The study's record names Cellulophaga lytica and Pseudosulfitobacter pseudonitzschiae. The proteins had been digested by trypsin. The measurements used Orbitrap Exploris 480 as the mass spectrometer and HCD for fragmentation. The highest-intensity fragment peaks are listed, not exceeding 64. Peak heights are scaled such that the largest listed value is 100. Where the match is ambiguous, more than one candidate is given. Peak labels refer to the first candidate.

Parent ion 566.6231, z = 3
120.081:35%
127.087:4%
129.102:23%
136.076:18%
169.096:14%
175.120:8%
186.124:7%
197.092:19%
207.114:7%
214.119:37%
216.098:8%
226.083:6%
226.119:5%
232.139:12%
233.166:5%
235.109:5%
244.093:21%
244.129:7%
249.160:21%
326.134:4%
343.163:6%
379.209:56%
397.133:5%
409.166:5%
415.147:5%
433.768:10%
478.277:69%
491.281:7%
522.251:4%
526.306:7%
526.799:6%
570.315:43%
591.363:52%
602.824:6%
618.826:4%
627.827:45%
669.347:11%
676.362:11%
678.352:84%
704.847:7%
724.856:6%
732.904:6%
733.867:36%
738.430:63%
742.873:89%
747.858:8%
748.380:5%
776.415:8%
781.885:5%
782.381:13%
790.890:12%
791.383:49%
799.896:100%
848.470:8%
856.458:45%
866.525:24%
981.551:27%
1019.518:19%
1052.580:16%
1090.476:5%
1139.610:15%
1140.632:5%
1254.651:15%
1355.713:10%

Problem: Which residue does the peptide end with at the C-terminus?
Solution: R (arginine).

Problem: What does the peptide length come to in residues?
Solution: 15 residues in total.

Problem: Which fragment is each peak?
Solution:
120.081	imm F
175.120	y1
186.124	a2
197.092	b2-NH3
214.119	b2
216.098	NE-CO internal
226.083	NE-H2O internal
232.139	y2
244.093	NE internal
244.129	DK internal
326.134	b3-NH3
343.163	b3
379.209	y3
433.768	y7 2+
478.277	y4
491.281	y8 2+
526.799	y9 2+
570.315	y10 2+
591.363	y5
618.826	y11-H2O 2+
627.827	y11 2+
669.347	y12-H2O 2+
678.352	y12 2+
724.856	b13-H2O 2+
733.867	b13 2+
738.430	y6
742.873	y13 2+
790.890	y14-H2O 2+
791.383	y14-NH3 2+
799.896	y14 2+
866.525	y7
981.551	y8
1090.476	b10-NH3
1254.651	y11

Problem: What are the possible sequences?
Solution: VNETDSADKFLVFGR
How sure: 99%

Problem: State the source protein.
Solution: Large ribosomal subunit assembly factor BipA (bipA, F0RG99, Cellulophaga lytica), residues 345 to 359.